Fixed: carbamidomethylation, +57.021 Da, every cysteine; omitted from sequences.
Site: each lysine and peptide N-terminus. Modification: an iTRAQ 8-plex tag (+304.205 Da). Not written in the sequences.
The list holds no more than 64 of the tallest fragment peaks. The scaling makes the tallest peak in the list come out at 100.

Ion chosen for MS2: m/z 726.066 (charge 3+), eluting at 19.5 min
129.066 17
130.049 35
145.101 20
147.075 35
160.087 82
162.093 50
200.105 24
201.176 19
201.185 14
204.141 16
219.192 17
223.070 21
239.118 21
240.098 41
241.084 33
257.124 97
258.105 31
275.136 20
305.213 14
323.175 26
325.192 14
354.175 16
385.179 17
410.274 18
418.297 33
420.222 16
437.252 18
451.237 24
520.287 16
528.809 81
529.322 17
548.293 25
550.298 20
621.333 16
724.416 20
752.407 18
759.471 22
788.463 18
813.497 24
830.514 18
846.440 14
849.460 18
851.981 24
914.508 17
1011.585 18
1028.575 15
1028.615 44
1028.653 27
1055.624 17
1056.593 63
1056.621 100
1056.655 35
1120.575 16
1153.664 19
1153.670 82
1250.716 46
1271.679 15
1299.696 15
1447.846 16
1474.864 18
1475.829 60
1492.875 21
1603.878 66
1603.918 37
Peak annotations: y1 = 147.075, y2 = 275.136, y10 = 1120.575, b1 = 418.297, b4 = 759.471, b5 = 830.514, b7 = 1056.621, b7²⁺ = 528.809, b8 = 1153.664, b9 = 1250.716, b11 = 1475.829, b12 = 1603.878, b13²⁺ = 851.981, y1-H2O = 129.066, y1-NH3 = 130.049, y2-H2O = 257.124, y2-NH3 = 258.105, b5-NH3 = 813.497, a7 = 1028.615, int(PQQ) = 354.175, int(PPPQ) = 420.222, int(PPQQV) = 550.298, int(PPQQVA) = 621.333, whole tag = 305.213
Match: LANRAPEPPPQQVAQQQ [confident, 99%]
Modified residues: only the fixed ones
Calculated monoisotopic mass: 2175.1703 Da
Matched intensity: 46%
Bond coverage: 11 of 16
Neutral mass: 2175.176 Da

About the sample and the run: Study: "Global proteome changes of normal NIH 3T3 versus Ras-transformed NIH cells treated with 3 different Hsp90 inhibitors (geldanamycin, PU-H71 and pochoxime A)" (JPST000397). Taxonomy: Mus musculus. Sample details: material: cultured fibroblast cells; time: 24 h treatment; medium: DMEM with 10% fetal bovine serum; mixed in run: normal NIH-3T3 and Ras-transformed NIH-3T3 cells treated with vehicle (DMSO), geldanamycin, PU-H71 or pochoxime A. The digesting enzyme was trypsin. What were the spectra measured on? TripleTOF 5600.